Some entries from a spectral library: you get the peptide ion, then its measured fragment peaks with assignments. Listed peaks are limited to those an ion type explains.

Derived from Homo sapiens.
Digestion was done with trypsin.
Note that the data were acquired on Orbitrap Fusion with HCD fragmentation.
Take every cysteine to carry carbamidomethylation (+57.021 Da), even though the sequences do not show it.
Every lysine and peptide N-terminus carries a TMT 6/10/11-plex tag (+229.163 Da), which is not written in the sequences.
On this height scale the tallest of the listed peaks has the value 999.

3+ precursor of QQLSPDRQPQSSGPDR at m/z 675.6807
175.119	871	y1
230.170	548	tag ion
358.228	188	b1
370.173	103	y3-NH3
422.203	106	y8 2+
486.289	178	b2
527.797	329	b7 2+
564.281	699	y10 2+
591.826	161	b8 2+
599.374	247	b3
618.284	133	y6
669.684	240	parent-H2O 3+
670.010	521	parent-NH3 3+
686.403	468	b4
704.383	191	b10 2+
713.839	128	y13 2+
770.384	141	y14 2+
791.411	141	b12 2+
819.923	247	b13 2+
834.409	244	y15 2+
843.395	538	y8
898.489	455	b6
925.963	999	b15 2+
954.434	141	y9-NH3
971.455	192	y9
Estimated probability: 0.99

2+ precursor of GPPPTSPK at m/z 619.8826
230.170	999	tag ion
259.197	75	a1
287.192	929	b1
376.275	389	y1
379.734	92	y5 2+
384.244	344	b2
428.261	344	y6 2+
453.302	112	a3
473.329	657	y2
476.788	543	y7 2+
560.362	254	y3
610.874	175	parent-H2O 2+
679.395	95	b5
738.435	72	a6
748.424	124	b6-H2O
758.463	458	y5
766.426	232	b6
855.515	800	y6
952.567	585	y7
Estimated probability: 0.98

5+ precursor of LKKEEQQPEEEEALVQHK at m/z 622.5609
101.071	111	imm. Q
102.055	86	imm. E
110.071	224	imm. H
230.170	352	tag ion
257.171	350	y2 2+
312.686	291	y3-NH3 2+
370.734	90	y4 2+
376.275	882	y1
481.975	90	b6 3+
513.335	894	y2
524.662	515	b7 3+
600.027	262	b9 3+
618.958	92	parent-H2O 5+
619.158	125	parent-NH3 5+
619.362	197	parent-NH3 5+ M+1
619.559	184	parent-NH3 5+ M+2
619.760	91	parent-NH3 5+ M+3
624.367	304	y3-NH3
641.394	489	y3
643.041	351	b10 3+
686.056	455	b11 3+
722.462	157	b6 2+
729.071	999	b12 3+
740.463	254	y4
752.750	880	b13 3+
769.404	182	y11 2+
786.490	407	b7 2+
790.440	120	b14 3+
899.541	90	b9 2+
1028.580	155	b11 2+
1093.103	244	b12 2+
1128.622	413	b13 2+
1185.161	111	b14 2+
Estimated probability: 0.99

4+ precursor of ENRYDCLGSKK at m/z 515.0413
136.076	127	imm. Y
230.170	363	tag ion
315.182	90	b3 2+
359.212	119	b1
376.275	195	y1
410.786	103	y3 2+
439.297	582	y4 2+
454.227	999	b5 2+
495.840	311	y5 2+
534.242	64	b6 2+
566.984	256	y10 3+
575.855	845	y6 2+
612.330	181	b3-NH3
633.369	210	y7 2+
714.898	129	y8 2+
890.425	123	b5-NH3
Estimated probability: 0.99

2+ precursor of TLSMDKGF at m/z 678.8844
230.170	999	tag ion
303.223	124	a1
331.218	328	b1
416.306	81	a2
444.302	216	b2
531.335	166	b3
567.834	153	b6 2+
580.366	712	y3
596.346	72	b7 2+
662.374	98	b4
669.880	230	parent-H2O 2+
695.391	120	y4
777.402	687	b5
913.466	360	y6
1026.548	288	y7
Estimated probability: 0.99

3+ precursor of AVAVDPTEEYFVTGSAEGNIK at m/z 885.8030
102.055	65	imm. E
120.081	163	imm. F
136.076	420	imm. Y
181.097	62	int PT-H2O
199.107	29	int PT
201.123	43	int VT
219.149	51	int FV-CO
230.170	183	tag ion
247.143	37	int FV
259.092	100	int EE
301.207	33	b1
348.192	31	int FVT
376.275	429	y1
400.275	56	b2
457.192	120	int PTEE
471.313	116	b3
489.360	142	y2
570.382	307	b4
603.402	132	y3
660.424	456	y4
685.408	999	b5
771.457	54	y5-H2O
782.465	43	b6
789.467	376	y5
860.503	233	y6
865.500	98	b7-H2O
883.510	176	b7
947.536	192	y7
986.542	97	y8-H2O
1004.558	470	y8
1012.550	165	b8
1087.598	61	y9-H2O
1088.588	63	y9-NH3
1105.604	421	y9
1141.594	639	b9
1204.675	160	y10
1276.664	40	a10
1304.655	249	b10
1351.743	81	y11
1423.731	27	a11
1451.726	106	b11
1550.790	48	b12
1551.788	52	b12 M+1
Estimated probability: 0.99